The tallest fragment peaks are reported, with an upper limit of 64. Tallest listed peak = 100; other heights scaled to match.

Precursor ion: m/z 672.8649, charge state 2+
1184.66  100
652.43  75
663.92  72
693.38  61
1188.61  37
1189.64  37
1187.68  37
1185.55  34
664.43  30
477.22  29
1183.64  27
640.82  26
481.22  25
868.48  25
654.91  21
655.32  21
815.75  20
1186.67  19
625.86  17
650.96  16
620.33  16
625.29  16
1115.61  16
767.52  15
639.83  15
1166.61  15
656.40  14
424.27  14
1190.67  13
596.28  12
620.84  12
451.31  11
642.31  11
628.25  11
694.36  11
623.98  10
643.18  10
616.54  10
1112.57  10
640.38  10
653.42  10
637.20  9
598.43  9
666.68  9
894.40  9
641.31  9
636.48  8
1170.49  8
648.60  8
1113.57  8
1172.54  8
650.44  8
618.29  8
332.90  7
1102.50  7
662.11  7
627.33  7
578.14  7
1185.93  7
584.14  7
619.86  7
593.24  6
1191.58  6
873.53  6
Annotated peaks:
  652.43 y4
  663.92 precursor-H2O^2
  693.38 b4
  477.22 b2
  868.48 y6
  767.52 y5
  451.31 y1
  694.36 b4+i
  653.42 y4+i
  894.40 b7
Peptide: [TMTpro]-GDTDGGSK[TMTpro] [90%]
Modified residues: a TMTpro tag on the N-terminus and a TMTpro tag on K8
Formula: C43[13C]14H95N11[15N]4O21
Calculated mass: 1343.7178 Da
Mass error: -1.9 ppm
Intensity explained: 27%
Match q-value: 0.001
Protein match: Inverted formin-2 (INF2, Q27J81)

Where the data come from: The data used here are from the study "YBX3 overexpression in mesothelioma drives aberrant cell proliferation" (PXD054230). Biological source: Homo sapiens. Conditions of this sample: material: cultured cells; mixed conditions: mesothelioma patient-derived cell lines 7T, 8T, 13T and healthy primary control cells. Digestion was done with trypsin. Mass spectrometer: Orbitrap Fusion Lumos. Fragmentation method: CID. Low-resolution MS/MS; allow 0.5 m/z on fragment masses.